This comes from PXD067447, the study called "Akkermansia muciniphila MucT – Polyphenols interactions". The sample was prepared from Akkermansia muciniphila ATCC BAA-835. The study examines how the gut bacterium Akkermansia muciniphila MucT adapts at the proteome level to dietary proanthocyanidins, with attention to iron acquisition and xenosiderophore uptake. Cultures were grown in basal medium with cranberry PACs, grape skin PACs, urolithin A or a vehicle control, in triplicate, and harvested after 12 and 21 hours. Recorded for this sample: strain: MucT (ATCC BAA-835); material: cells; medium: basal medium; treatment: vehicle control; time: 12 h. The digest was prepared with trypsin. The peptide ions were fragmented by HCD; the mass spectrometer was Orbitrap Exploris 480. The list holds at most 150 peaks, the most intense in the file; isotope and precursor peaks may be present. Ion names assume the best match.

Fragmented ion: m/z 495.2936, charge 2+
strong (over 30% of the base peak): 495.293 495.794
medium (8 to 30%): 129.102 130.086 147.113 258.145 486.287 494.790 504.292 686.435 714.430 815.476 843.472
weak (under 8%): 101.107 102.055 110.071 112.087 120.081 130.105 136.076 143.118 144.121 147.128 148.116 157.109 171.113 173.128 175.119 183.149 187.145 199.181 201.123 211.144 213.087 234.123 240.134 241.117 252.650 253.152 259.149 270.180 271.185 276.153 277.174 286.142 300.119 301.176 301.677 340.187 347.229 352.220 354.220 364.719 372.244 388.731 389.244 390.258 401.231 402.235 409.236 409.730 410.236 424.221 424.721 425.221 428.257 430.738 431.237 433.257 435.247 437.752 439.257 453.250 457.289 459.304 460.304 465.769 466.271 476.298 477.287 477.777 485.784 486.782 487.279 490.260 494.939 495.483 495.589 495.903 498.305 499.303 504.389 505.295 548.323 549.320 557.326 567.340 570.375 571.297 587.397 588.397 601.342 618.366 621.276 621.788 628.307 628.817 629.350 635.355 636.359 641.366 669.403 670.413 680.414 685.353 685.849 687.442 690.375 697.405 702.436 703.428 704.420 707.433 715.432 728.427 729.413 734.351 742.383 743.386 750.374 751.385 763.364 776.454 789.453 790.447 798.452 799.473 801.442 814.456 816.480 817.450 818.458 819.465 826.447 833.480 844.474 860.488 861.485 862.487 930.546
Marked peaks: y1 at 147.113 | y2 at 276.153 | y3 at 389.244 | y4 at 486.287 | y5 at 557.326 | y7 at 833.480 | b3 at 433.257 | b4 at 504.292 | b4²⁺ at 252.650 | b5 at 601.342 | b5²⁺ at 301.176 | b6 at 714.430 | b7 at 843.472 | y1-H2O at 129.102 | y1-NH3 at 130.086 | y2-H2O at 258.145 | y7-H2O at 815.476 | b6-NH3 at 697.405 | b7-NH3 at 826.447 | a4 at 476.298 | a6 at 686.435 | parent-NH3²⁺ at 486.782 | parent²⁺ at 495.293 | internal PL-CO at 183.149 | internal PL at 211.144 | internal PLE at 340.187 | K immonium at 101.107 | E immonium at 102.055 | R-NH3 immonium at 112.087 | Y immonium at 136.076 | y1-H2O isotope at 130.105 | y1 isotope at 148.116 | y2-H2O isotope at 259.149 | b5²⁺ isotope at 301.677 | parent-NH3²⁺ isotope at 487.279 | parent²⁺ isotope at 495.794 | b4 isotope at 505.295 | a6 isotope at 687.442 | b6 isotope at 715.432 | y7-H2O isotope at 816.480 | b7 isotope at 844.474
Potential peptides: {"RYLAPLEK": "almost certain, 99%"}
Modifications: none; Protein's organism: Akkermansia muciniphila; Stretches of unproven order: Y2-L3
Another precursor seems to contribute: LIDRHPDSPLYR [z=3] - y1 at 175.119 | b4 at 498.305 | y4 at 548.323 | y5 at 635.355 | y6 at 750.374